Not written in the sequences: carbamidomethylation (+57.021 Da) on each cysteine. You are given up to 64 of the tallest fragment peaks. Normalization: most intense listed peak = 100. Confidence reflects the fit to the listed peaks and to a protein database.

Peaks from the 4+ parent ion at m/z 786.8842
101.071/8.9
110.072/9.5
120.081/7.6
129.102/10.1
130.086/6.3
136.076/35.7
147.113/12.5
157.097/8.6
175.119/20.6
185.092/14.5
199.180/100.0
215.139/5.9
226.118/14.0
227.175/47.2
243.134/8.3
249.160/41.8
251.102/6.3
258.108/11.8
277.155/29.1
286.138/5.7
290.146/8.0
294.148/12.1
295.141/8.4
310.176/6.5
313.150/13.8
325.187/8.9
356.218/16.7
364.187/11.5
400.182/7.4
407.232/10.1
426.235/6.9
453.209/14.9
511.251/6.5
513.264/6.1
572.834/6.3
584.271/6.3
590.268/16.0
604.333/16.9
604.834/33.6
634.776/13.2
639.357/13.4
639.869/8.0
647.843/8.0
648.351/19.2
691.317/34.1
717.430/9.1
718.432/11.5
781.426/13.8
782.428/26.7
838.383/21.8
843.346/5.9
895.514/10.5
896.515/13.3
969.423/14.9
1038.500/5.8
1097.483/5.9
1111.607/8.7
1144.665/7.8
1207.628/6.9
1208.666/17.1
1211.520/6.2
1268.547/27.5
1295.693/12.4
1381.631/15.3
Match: LLEMNLM[+15.9949]HAPQVADAILGNQMFTHYDR
Estimated confidence: 0.80
Lower-ranked matches: LLEM[+15.9949]NLMHAPQVADAILGNQMFTHYDR (0.15)
Localization is not certain.
Protein: Clathrin heavy chain 1 (CLTC, Q00610)
Neutral mass: 3143.508 Da
Annotated peaks under the best match:
- 101.071: immonium Q
- 110.072: immonium H
- 120.081: immonium F
- 136.076: immonium Y
- 175.119: y(1)
- 199.180: a(2)
- 215.139: int(LE-CO)
- 226.118: int(PQ)
- 227.175: b(2)
- 243.134: int(LE)
- 258.108: int(ADA)
- 286.138: int(VAD)
- 290.146: y(2)
- 325.187: int(PQV)
- 356.218: b(3)
- 453.209: y(3)
- 511.251: int(PQVAD)
- 584.271: b(5)-NH3
- 590.268: y(4)
- 634.776: y(10)²⁺
- 691.317: y(5)
- 838.383: y(6)
- 969.423: y(7)
- 1038.500: y(18)²⁺
- 1097.483: y(8)
- 1211.520: y(9)
- 1268.547: y(10)
- 1381.631: y(11)

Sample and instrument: Source species: Homo sapiens. VCaP cells lysed in 5% SDS, trypsin digestion (S-trap), high-pH reverse phase fractionation into 6 fractions, 2 h nanoLC-MS/MS on Q Exactive Plus, label-free quantification with MaxQuant. Sample conditions: strain: VCaP; material: prostate cancer cell line. Protease: trypsin. The peptide ions were fragmented by HCD; the mass spectrometer was Q Exactive Plus.